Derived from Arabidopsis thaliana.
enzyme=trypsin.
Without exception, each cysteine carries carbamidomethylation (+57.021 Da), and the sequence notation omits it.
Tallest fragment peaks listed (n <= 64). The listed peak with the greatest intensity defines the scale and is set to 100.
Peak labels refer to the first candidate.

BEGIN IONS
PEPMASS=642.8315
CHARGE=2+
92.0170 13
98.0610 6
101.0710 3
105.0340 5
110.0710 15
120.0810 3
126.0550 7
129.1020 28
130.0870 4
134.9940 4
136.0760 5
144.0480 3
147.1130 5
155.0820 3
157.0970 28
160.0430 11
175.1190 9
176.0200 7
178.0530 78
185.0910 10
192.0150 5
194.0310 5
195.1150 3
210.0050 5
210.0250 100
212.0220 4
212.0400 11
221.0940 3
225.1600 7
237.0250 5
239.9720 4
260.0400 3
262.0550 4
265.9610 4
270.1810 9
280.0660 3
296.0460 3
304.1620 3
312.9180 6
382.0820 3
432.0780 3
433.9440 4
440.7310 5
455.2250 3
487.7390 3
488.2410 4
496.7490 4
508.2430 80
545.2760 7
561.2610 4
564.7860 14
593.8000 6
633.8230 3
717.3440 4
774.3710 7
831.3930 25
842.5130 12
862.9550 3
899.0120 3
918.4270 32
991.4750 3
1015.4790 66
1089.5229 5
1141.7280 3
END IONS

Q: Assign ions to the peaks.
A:
mz,ion
175.12,y1 +R
304.16,y2 +E
561.26,y4 +QE
774.37,y7 +GGV
831.39,y8 +G
918.43,y9 +S
1015.48,y10 +P
508.24,y10(2+)
564.79,y11(2+) +L
157.10,b2 +GV
270.18,b3 +L
129.10,a2
633.82,p-H2O(2+)
185.09,internal PS
455.23,internal PSGGGV
101.07,Q immonium

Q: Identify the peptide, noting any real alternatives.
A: GVLPSGGGVQEER
Reliability: 0.99
Lower-ranked matches: none

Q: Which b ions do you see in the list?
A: b2 and b3.

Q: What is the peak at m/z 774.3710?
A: What appears at m/z 774.3710 is y7, namely the last 7 residues (GGVQEER), charge 1+.

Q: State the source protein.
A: Eukaryotic translation initiation factor 4B2 (EIF4B2, Q9SAD7), residues 254 to 266; number of other genes with the same peptide: 1.